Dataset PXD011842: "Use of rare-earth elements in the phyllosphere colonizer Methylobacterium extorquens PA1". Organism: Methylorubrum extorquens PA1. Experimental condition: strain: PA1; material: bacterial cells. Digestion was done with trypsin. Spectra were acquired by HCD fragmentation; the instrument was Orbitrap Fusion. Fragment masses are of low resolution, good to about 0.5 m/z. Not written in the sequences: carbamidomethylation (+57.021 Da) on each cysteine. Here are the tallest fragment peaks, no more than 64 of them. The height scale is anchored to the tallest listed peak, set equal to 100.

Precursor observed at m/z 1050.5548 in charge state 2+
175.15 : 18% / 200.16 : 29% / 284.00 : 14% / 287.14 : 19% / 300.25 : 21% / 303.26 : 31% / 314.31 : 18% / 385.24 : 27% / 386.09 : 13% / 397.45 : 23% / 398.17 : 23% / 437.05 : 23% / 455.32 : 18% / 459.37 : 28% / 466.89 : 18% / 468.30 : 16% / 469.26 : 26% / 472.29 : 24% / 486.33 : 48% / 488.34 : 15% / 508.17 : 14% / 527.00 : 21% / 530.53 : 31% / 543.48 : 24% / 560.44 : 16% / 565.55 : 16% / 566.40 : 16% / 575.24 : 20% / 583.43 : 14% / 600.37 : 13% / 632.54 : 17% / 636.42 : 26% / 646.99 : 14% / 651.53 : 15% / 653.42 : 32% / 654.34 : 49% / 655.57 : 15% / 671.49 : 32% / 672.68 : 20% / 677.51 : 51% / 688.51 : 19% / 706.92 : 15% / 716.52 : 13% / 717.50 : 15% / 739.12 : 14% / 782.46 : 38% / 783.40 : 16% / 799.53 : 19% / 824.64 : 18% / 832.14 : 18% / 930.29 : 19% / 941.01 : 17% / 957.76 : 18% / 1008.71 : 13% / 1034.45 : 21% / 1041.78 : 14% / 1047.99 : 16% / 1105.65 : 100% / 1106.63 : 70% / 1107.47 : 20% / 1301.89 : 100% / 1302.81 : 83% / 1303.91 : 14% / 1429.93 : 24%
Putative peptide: AQTNAGGAQPVPALFFAGVQR, secure
Modifications: none | Precursor error: +1.8 ppm | Backbone bonds with an ion: 14 of 20 | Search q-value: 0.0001 | Residues the ladder does not order: A1-Q2, T3-A5, P10-V11, A13-L14, G18-V19
Fragment matches: y12 1301.89, y10 1105.65, y12 iso1 1302.81, y10 iso1 1106.63, y6 677.51, b8-NH3 654.34, b5 486.33, b9-NH3 782.46, b8 671.49, b8-H2O 653.42, y5 530.53, y2 303.26, b2 200.16, y4 459.37, b5-NH3 469.26, y13 1429.93, b6 543.48, b9 799.53, y7 824.64, y1 175.15, b5-H2O 468.30, b9-NH3 iso1 783.40, y12^2 651.53, b7-NH3 583.43, precursor-H2O^2 1041.78, y9 1008.71, b7 600.37